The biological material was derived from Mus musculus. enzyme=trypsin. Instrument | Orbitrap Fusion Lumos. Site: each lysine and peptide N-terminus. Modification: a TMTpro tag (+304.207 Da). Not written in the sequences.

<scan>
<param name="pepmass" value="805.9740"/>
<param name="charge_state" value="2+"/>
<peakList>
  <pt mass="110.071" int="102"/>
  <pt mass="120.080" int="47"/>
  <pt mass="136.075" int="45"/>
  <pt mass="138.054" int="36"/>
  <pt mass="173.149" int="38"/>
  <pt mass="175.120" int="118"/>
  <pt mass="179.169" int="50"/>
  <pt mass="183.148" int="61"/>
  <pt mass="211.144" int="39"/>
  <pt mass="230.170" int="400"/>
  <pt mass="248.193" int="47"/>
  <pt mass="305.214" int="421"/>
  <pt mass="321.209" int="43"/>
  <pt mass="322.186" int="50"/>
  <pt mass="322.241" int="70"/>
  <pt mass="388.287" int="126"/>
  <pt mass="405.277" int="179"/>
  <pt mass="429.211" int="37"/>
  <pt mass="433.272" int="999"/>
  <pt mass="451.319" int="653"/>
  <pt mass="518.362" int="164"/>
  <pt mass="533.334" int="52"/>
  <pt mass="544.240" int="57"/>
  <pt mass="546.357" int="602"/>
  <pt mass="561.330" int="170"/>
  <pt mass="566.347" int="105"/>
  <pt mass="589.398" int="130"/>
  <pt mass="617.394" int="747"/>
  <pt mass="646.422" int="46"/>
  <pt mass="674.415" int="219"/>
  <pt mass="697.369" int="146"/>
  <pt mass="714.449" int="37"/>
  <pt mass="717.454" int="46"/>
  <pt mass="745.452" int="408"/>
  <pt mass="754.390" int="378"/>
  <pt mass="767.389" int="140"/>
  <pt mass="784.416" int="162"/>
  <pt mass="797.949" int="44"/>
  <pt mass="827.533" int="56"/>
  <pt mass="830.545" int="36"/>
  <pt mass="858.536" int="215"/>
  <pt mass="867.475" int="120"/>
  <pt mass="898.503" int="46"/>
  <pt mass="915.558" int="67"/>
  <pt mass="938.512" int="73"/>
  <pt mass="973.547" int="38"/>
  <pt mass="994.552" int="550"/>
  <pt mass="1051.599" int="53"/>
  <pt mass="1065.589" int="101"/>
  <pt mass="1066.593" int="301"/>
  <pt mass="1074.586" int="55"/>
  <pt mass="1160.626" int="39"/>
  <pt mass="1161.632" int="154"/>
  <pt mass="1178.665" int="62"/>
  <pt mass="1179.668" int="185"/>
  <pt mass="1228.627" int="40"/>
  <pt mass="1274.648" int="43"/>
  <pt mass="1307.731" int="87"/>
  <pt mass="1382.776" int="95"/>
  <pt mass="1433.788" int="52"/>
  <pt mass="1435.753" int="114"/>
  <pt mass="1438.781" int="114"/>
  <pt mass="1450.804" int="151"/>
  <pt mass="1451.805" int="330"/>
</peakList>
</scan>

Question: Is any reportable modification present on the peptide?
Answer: Yes, the peptide is modified: dioxidation on W6.

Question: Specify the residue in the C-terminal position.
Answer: The residue is lysine (K).

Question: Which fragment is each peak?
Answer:
- y1, 451.319
- y2, 566.347
- y3, 784.416
- y5, 994.552
- y6, 1065.589
- y7, 1178.665
- b1, 433.272
- b2, 546.357
- b3, 617.394
- b4, 714.449
- b5, 827.533
- b7, 1160.626
- y3-NH3, 767.389
- a1, 405.277
- a2, 518.362
- a3, 589.398
- int(PI-CO), 183.148
- int(PI), 211.144
- int(PIW[+31.9898]), 429.211
- int(PIW[+31.9898]D), 544.240
- tag ion, 305.214

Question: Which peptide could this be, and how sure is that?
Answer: QLAPIW[+31.9898]DK (90%)